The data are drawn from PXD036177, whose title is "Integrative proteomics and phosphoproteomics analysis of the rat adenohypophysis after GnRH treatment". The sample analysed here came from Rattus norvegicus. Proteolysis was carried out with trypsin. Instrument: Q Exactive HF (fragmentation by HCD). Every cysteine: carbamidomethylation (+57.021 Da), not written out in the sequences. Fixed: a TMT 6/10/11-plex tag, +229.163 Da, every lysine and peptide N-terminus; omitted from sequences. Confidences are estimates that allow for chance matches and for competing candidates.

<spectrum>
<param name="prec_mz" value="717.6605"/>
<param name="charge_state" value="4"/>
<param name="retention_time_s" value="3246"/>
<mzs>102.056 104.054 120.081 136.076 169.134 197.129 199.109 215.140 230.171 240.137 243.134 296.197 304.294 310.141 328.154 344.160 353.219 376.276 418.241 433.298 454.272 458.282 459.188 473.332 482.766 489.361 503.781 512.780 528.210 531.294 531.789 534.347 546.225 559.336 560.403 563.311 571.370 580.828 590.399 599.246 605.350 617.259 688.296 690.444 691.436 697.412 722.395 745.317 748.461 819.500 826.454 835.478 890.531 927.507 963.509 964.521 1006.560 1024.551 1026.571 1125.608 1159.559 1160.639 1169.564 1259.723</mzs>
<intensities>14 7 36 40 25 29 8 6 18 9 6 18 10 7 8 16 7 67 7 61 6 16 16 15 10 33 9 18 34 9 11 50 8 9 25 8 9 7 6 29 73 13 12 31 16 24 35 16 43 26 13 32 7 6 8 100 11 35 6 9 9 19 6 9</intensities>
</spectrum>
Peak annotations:
376.276: y1
433.298: y2
534.347: y3
697.412: y4
826.454: y5
927.507: y6
1024.551: y7
512.780: y7^2
1125.608: y8
563.311: y8^2
559.336: b3
722.395: b4
835.478: b5
964.521: b6
1160.639: b8
1259.723: b9
1006.560: y7-H2O
503.781: y7-H2O^2
169.134: int PV-CO
197.129: int PV
199.109: int TP
215.140: int IT
243.134: int LE
296.197: int PVV
310.141: int PTE-H2O
328.154: int PTE
102.056: immonium E
136.076: immonium Y
230.171: cleaved tag
Interpretation: VTEYLEPVVLGTVITPTEYTGK
Estimated probability: 98%
Formula: C127[13C]8H217N25[15N]2O40 | Error: +5.0 ppm | Share of listed intensity explained: 54% | Bonds covered: 14 of 21 | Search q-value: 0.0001 | From protein: Similar to expressed sequence AA407526 isoform a (Predicted) (Guf1, A6JD91) | Organism: Rattus norvegicus